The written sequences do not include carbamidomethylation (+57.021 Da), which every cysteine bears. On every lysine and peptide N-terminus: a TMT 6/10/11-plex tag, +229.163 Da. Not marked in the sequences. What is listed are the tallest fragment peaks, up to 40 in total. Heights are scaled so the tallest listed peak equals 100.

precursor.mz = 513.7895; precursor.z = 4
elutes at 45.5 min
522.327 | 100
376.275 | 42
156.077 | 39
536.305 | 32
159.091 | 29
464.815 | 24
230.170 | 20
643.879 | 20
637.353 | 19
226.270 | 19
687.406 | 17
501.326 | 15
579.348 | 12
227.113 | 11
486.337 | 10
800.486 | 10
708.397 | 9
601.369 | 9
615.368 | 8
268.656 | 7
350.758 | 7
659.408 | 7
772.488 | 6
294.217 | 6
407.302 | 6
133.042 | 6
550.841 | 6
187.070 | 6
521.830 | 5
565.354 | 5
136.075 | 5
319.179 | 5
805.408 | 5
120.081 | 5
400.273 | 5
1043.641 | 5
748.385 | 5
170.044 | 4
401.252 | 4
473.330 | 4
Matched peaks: [(376.275, "y1 +K"), (536.305, "y2 +C"), (268.656, "y2++"), (637.353, "y3 +T"), (319.179, "y3++"), (294.217, "b1++ +K"), (350.758, "b2++ +I"), (407.302, "b3++ +L"), (464.815, "b4++ +D"), (1043.641, "b5 +D"), (522.327, "b5++"), (615.368, "b6++ +W"), (643.879, "b7++ +G"), (708.397, "b8++ +E"), (748.385, "y4-H2O"), (805.408, "y5-H2O"), (187.070, "int GE"), (133.042, "immonium C(cam)"), (159.091, "immonium W"), (230.170, "tag ion")]
Top hit: KILDDWGETCK 99%
Mods: only the fixed ones
Monoisotopic mass: 2051.1330 Da
Mass error: -2.0 ppm
Matched intensity: 65%
Backbone bonds with an ion: 10 of 10
From protein: Mesencephalic astrocyte-derived neurotrophic factor (MANF, P55145)
Species: Homo sapiens

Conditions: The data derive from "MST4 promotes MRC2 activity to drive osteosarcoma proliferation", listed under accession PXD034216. The specimen is from Homo sapiens. Experimental condition: strain: SaOS-2; material: osteosarcoma cells; tmt mix: MST4 overexpression and empty vector control, three replicates each. Proteolysis was carried out with trypsin. These are HCD spectra acquired on Orbitrap Fusion.